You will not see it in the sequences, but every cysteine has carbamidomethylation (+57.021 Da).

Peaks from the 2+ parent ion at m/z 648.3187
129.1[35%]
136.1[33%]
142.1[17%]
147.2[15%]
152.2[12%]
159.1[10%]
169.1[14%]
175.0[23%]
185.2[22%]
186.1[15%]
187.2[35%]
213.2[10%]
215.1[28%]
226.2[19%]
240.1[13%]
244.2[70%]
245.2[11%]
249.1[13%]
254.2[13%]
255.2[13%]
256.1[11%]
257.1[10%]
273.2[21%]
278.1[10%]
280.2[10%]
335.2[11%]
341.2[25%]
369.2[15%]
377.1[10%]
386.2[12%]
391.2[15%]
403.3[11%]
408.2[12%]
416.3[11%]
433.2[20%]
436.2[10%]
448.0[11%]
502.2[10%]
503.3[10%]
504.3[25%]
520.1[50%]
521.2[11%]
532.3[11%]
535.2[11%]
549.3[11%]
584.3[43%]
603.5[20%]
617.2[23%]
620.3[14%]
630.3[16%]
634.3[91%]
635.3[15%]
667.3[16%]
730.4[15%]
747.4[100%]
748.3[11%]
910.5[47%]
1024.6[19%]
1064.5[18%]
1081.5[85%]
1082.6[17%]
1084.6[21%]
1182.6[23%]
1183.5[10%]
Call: LTGNYLNSGNSR, high
PTMs: none | Error: -2.9 ppm | Backbone bonds with an ion: 9 of 11 | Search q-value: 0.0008 | Observed mass: 1294.623 Da
Assignments:
y1	175.0
y4	433.2
y5	520.1
y6	634.3
y7	747.4
y8	910.5
y9	1024.6
y10	1081.5
y11	1182.6
b2	215.1
b4	386.2
b5	549.3
y5-H2O	502.2
b3-H2O	254.2
b4-NH3	369.2
a2	187.2
a3	244.2
b5-NH3 or y10-H2O++	532.3
Y immonium	136.1
y6 iso1	635.3
y7 iso1	748.3
y10 iso1	1082.6
y11 iso1	1183.5

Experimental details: The analysed material came from Homo sapiens. Cleaved with trypsin. The measurements used Q Exactive HF as the mass spectrometer and HCD for fragmentation. Fragment m/z values are accurate only to about 0.5.